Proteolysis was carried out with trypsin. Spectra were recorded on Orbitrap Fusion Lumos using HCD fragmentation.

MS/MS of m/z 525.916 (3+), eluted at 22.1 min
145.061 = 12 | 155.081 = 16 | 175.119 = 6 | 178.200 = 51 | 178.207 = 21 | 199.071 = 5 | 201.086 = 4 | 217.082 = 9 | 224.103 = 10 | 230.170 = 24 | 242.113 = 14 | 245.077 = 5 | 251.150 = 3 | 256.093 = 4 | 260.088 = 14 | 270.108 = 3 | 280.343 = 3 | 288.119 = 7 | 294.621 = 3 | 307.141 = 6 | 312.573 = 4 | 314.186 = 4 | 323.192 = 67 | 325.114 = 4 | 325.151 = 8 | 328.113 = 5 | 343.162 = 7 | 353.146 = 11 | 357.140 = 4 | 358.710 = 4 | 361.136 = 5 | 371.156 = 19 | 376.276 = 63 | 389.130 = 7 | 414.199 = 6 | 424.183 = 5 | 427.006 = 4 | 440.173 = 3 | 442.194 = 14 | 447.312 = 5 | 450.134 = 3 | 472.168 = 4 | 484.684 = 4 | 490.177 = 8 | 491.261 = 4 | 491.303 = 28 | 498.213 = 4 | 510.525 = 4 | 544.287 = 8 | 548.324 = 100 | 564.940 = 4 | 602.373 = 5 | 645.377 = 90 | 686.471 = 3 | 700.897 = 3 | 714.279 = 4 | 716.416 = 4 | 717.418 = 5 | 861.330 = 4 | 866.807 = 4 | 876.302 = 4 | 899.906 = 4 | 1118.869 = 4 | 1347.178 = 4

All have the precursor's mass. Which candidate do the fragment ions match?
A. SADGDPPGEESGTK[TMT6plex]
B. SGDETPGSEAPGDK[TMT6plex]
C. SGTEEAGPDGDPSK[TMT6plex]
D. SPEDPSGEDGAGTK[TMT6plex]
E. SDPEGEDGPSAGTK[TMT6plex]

Candidate B.

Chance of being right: 99%
Peaks accounted for: 376.276 y1+; 491.303 y2+; 548.324 y3+; 645.377 y4+; 323.192 y4++; 716.416 y5+; 358.710 y5++; 145.061 b2+; 260.088 b3+; 389.130 b4+; 490.177 b5+; 314.186 y4-H2O++; 472.168 b5-H2O+; 361.136 a4+; 155.081 PG internal; 199.071 SE-H2O internal; 201.086 EA internal; 217.082 SE internal; 224.103 PGS-H2O internal; 242.113 PGS internal; 245.077 DE internal; 270.108 PGD internal; 288.119 SEA internal; 343.162 TPGS internal; 371.156 PGSE internal; 442.194 PGSEA internal; 230.170 tag ion